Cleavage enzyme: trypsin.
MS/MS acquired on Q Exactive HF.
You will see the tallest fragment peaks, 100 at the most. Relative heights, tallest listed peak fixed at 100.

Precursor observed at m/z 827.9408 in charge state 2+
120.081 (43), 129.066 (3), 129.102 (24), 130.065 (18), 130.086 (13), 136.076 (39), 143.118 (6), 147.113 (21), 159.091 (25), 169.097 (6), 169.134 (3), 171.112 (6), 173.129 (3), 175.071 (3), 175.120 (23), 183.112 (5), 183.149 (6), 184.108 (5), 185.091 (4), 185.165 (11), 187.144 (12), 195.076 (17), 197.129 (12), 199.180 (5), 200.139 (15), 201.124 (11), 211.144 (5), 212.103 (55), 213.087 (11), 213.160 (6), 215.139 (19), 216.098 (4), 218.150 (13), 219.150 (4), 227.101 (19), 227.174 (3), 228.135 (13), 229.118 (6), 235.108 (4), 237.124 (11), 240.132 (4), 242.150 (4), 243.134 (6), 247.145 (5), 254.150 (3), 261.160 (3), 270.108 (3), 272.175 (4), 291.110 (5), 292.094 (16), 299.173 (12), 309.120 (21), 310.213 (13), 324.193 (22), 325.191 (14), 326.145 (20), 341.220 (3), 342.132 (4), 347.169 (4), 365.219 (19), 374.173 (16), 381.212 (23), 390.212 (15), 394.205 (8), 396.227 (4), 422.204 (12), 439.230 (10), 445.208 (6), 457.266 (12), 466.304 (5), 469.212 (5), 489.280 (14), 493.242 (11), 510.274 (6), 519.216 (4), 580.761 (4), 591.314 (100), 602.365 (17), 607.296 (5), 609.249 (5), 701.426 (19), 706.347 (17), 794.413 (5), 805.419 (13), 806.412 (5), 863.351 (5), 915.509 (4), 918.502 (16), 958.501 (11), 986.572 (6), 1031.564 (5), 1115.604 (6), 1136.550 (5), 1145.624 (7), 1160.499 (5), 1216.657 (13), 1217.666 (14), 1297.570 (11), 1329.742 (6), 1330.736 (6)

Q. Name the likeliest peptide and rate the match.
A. NPNLANLLVDPEFAK
Certainty: 99%
Alternatives: nothing close

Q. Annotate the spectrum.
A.
120.081 F immonium
129.102 y1-H2O
130.086 y1-NH3
147.113 y1
184.108 a2
195.076 b2-NH3
200.139 y2-H2O
201.124 y2-NH3
212.103 b2
218.150 y2
299.173 int NLA
309.120 b3-NH3
326.145 b3
341.220 int NLL
342.132 int DPE
365.219 y3
374.173 int PEF
394.205 y7-H2O++
396.227 int PNLA
422.204 b4-NH3
439.230 b4
445.208 int PEFA
493.242 b5-NH3
510.274 b5
591.314 y5
706.347 y6
805.419 y7
918.502 y8
1145.624 y10
1216.657 y11
1217.666 y11 M+1
1329.742 y12
1330.736 y12 M+1

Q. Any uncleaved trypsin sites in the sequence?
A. Count: 0.

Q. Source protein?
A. 6-phosphogluconate dehydrogenase, decarboxylating (LOC100799034, A0A0R0EHR6), residues 443 to 457; number of other genes with the same peptide: 2.

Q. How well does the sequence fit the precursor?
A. Since the calculated m/z is 827.9436, the error works out to -3.4 ppm.